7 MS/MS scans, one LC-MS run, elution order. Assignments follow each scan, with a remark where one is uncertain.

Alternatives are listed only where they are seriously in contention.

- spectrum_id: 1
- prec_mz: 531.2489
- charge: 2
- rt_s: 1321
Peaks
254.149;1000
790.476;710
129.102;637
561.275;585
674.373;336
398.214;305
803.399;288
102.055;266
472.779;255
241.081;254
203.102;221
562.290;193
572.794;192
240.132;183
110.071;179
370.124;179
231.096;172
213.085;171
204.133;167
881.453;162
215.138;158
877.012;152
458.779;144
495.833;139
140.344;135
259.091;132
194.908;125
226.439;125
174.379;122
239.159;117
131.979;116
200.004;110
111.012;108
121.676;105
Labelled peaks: y2 204.133, y4 398.214, y5 561.275, y7 803.399, b2 259.091, y1-H2O 129.102, b2-H2O 241.081, b3-H2O 370.124, a1 102.055, a2 231.096, H immonium 110.071
ID: EEELYGHGK
Match probability: 0.95
Calculated mass: 1060.4825 Da

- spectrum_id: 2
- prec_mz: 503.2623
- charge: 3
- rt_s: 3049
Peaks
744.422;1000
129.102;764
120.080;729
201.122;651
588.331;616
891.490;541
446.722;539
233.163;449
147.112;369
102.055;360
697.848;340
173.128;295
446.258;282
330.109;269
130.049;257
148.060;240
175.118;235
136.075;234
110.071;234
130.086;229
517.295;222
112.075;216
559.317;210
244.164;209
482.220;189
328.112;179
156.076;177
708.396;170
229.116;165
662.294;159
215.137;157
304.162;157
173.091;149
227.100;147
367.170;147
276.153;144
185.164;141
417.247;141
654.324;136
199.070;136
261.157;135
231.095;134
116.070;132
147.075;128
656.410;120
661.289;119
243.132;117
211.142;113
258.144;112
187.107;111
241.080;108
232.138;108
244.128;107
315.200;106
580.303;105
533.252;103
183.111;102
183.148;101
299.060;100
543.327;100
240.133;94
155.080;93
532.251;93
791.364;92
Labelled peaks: y1 175.118, y4 580.303, y5 708.396, y11²⁺ 654.324, y12²⁺ 697.848, b2 201.122, b3 258.144, b2-H2O 183.111, b3-H2O 240.133, a2 173.128, E immonium 102.055, Y immonium 136.075
ID: ISGGNEEIKEYIR
Match probability: 0.80

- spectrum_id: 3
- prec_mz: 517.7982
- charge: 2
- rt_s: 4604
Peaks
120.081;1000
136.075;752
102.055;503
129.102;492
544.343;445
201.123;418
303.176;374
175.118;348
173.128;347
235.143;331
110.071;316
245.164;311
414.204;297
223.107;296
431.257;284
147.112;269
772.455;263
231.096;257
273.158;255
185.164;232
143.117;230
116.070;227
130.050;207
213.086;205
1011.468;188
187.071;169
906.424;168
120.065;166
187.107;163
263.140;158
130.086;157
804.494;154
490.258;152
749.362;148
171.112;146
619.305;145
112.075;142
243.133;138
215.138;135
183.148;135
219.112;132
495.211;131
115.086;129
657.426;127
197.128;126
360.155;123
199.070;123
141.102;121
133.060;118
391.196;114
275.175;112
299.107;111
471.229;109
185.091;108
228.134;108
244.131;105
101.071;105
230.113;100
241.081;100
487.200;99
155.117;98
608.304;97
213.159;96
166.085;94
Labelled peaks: y1 147.112, y4 431.257, y5 544.343, y6 657.426, y7 804.494, b2 231.096, y1-H2O 129.102, y1-NH3 130.086, b2-H2O 213.086, b3-H2O 360.155, a1 102.055, F immonium 120.081
ID: ETFILGNIK
Match probability: 0.95
Calculated mass: 1033.5808 Da

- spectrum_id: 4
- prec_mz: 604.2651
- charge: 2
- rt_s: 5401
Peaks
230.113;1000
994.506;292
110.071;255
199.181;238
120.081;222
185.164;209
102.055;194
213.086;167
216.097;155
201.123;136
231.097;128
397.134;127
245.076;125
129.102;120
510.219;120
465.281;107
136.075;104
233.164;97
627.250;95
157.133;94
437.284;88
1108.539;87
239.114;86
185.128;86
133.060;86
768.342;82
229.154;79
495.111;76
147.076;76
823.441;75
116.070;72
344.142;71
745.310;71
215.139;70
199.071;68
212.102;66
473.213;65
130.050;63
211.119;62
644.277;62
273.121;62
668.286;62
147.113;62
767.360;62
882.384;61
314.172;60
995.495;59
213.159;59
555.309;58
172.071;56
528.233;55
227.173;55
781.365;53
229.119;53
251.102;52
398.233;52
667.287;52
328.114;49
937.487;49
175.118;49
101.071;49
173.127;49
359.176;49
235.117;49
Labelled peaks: nothing assigned
ID: unassigned

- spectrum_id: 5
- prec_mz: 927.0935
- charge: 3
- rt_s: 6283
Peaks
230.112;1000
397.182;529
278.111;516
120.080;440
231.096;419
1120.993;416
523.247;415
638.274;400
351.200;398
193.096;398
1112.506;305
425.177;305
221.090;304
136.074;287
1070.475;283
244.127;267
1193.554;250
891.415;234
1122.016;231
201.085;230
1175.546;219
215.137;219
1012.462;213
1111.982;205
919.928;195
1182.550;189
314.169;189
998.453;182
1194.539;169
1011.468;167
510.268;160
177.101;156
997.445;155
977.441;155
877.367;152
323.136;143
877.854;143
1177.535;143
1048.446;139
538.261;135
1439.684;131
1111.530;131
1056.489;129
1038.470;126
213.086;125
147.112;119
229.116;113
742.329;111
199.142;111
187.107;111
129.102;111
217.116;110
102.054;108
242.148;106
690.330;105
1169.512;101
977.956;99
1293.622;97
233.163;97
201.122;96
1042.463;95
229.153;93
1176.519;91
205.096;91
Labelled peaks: nothing assigned
ID: no peptide assigned

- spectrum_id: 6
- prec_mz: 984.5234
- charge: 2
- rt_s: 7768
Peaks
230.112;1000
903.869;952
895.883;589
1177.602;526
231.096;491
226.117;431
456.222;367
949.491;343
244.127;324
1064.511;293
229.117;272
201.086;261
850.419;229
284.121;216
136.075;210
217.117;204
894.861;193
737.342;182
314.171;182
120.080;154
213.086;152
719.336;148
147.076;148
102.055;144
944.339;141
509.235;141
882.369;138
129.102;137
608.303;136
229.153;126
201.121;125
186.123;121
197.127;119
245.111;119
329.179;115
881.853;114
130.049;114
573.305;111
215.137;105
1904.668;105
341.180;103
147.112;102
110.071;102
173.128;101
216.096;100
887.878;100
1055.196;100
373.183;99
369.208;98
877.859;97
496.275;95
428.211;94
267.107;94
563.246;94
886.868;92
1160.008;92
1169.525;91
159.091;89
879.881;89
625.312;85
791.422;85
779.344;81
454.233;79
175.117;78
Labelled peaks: y7 791.422, b2 267.107, b4 509.235, b5 608.303, b6 737.342, b7 850.419, b8 949.491, b9 1064.511, b10 1177.602, y2-H2O 201.121, b6-H2O 719.336, a1 102.055, int PQF 373.183, H immonium 110.071, F immonium 120.080
ID: EHLEVELVDLPQFTVIS
Match probability: 0.90
Calculated mass: 1967.0252 Da

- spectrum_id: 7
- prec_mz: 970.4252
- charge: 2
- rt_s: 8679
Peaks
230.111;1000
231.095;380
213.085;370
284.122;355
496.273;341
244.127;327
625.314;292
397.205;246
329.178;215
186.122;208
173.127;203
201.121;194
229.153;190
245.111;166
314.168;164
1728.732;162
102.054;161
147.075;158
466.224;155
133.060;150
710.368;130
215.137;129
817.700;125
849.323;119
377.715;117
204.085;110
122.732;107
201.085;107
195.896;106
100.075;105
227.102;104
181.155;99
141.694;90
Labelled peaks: nothing assigned
ID: unknown

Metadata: The sample originates from Blautia producta ATCC 27340 = DSM 2950. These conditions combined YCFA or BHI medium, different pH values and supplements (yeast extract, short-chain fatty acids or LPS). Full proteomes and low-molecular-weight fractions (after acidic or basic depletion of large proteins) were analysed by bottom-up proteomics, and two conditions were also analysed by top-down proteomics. Sample conditions: strain: DSM 2950; genome: CP039126; material: cells; time: exponential phase; medium: YCFA; extract: low-molecular-weight fraction, basic depletion (ACN/TEAB). Peptides were produced with trypsin as the protease. Method used for fragmentation: HCD.